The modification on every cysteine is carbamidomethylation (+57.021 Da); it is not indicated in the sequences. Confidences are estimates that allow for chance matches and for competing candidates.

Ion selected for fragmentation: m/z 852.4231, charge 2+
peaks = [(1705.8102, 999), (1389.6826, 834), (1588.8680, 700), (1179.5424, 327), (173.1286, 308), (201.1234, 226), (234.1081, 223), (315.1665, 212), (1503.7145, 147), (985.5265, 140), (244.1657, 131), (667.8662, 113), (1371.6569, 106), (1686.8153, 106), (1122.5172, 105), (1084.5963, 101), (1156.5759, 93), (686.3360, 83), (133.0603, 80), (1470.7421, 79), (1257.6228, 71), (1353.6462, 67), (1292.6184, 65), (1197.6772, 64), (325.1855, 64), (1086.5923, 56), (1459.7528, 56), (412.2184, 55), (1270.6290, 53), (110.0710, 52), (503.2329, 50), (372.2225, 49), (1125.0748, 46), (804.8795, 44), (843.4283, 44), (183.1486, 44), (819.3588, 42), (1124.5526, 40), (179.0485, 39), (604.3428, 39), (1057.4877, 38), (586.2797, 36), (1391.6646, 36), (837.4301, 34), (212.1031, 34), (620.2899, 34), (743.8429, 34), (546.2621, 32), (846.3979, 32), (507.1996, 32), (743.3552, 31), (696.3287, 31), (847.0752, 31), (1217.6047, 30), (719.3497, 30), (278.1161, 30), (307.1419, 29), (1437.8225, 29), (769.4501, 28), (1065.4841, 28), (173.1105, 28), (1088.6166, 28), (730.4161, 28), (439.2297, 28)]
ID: SINPLGGFVHYGEVTN (99%)
Modifications: none
Precursor error: +0.1 ppm
Backbone bonds with an ion: 10 of 15
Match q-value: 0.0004
Protein: Large ribosomal subunit protein uL3 (RPL3, P39023)
Taxon: Homo sapiens
Precursor neutral mass: 1702.832 Da
Peptide ends: one end was not made by the enzyme
Residues the ladder does not order: S1-I2, F8-V9, H10-E13
Marked peaks: y13 (1389.68), y11 (1179.54), a2 (173.13), b2 (201.12), y2 (234.11), b3 (315.17), y14 (1503.71), b13 (1371.66), y10 (1122.52), b13++ (686.34), y1 (133.06), b14 (1470.74), b13-H2O (1353.65), y12 (1292.62), internal-INP (325.19), b4 (412.22), imm. H (110.07), p-H2O++ (843.43), y7 (819.36), internal-NP (212.10), y14-NH3++ (743.84), y14-H2O++ (743.36), y9 (1065.48)

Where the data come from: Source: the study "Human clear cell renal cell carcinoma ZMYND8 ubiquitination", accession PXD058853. Source species: Homo sapiens. Conditions of this sample: strain: HEK293T; material: cell lysate immunoprecipitate; genotype: overexpression of tagged ZMYND8, ubiquitin and SPOP. The digestion used trypsin. Analysis was carried out on LTQ Orbitrap Elite. These are deconvoluted peaks, so an ion of higher charge, the precursor included, can appear at its 1+ m/z.